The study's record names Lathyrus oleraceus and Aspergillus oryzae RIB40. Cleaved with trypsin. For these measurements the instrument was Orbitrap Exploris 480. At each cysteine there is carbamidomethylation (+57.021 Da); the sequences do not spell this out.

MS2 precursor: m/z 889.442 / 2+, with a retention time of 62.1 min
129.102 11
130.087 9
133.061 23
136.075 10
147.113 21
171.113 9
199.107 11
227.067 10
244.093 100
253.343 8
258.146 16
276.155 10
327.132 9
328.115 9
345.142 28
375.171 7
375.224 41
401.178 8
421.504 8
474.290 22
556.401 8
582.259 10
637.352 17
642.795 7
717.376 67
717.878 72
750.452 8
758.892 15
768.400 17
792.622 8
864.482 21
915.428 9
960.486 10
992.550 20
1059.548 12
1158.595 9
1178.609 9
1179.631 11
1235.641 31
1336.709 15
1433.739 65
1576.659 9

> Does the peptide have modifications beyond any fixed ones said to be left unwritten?
None to report.

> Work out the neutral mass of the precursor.
1776.869 Da, which is the difference m/z − 1.00728 multiplied by 2.

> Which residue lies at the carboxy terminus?
K, lysine.

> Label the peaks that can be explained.
y(1) at 147.113, y(2) at 276.155, y(3) at 375.224, y(4) at 474.290, y(5) at 637.352, y(6) at 750.452, y(7) at 864.482, y(8) at 992.550, y(9) at 1178.609, y(10) at 1235.641, y(11) at 1336.709, y(12) at 1433.739, y(12)++ at 717.376, b(2) at 244.093, b(3) at 345.142, y(1)-H2O at 129.102, y(1)-NH3 at 130.087, y(2)-H2O at 258.146, y(13)-H2O++ at 758.892, b(2)-NH3 at 227.067, b(3)-H2O at 327.132, b(3)-NH3 at 328.115, b(6)-H2O at 582.259, TP-CO internal at 171.113, TP internal at 199.107, imm Y at 136.075, y(12)++ M+1 at 717.878

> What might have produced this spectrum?
DQTPTGWQNLYVVEK
Reliability: 0.99

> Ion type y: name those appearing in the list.
y1, y2, y3, y4, y5, y6, y7, y8, y9, y10, y11 and y12.

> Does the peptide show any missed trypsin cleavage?
None.

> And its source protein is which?
DNA, SC038 (AO090038000504, Q2U2C8, Aspergillus oryzae), residues 72 to 86.

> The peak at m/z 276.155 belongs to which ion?
Identity of m/z 276.155: y(2) - the last 2 residues (EK), charge 1+.